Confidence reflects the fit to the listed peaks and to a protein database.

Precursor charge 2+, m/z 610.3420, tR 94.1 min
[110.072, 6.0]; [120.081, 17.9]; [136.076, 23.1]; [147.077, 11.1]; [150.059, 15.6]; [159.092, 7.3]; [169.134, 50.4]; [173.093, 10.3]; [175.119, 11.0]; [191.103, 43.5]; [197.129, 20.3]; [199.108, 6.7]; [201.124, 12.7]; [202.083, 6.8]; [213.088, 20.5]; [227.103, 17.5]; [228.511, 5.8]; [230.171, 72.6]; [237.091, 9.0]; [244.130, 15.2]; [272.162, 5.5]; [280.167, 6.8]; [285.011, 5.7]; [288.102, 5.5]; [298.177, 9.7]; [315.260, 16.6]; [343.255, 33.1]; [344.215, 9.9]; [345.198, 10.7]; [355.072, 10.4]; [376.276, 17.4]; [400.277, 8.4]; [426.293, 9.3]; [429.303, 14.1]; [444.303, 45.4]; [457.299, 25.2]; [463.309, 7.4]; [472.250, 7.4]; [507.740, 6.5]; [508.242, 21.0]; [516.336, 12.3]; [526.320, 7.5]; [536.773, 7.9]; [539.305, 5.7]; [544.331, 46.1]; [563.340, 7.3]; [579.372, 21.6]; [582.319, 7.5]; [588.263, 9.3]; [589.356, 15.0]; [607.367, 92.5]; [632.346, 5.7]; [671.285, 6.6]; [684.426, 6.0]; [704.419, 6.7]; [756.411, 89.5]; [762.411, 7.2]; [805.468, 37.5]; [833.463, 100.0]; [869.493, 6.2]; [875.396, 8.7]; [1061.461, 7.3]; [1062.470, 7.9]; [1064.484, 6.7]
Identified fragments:
mz,ion
191.10,y(2)
343.26,b(1)
444.30,b(2)
607.37,b(3)
704.42,b(4)
833.46,b(5)
173.09,y(2)-18
272.16,y(3)-18
426.29,b(2)-18
589.36,b(3)-18
315.26,a(1)
579.37,a(3)
805.47,a(5)
280.17,int(PVT-18)
298.18,int(PVT)
136.08,imm(Y)
230.17,cleaved tag
Leading candidate: [TMT6plex]-LTYPEPVTA
Conf.: 99%
Chemical formula: C54[13C]4H91N10[15N]O17; Calculated monoisotopic mass: 1218.6699 Da; Backbone bonds with an ion: 6 of 8; Source protein: DNA-directed RNA polymerase I subunit RPA190 (RPA190, P10964); Position in protein: 505-513; Cleavage: one end was not made by the enzyme

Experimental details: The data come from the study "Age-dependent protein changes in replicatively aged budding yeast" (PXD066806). Species: Saccharomyces cerevisiae. Conditions of this sample: strain: BY4743 (diploid); material: isolated nuclei. Peptides were produced with trypsin as the protease. Data acquired on Q Exactive.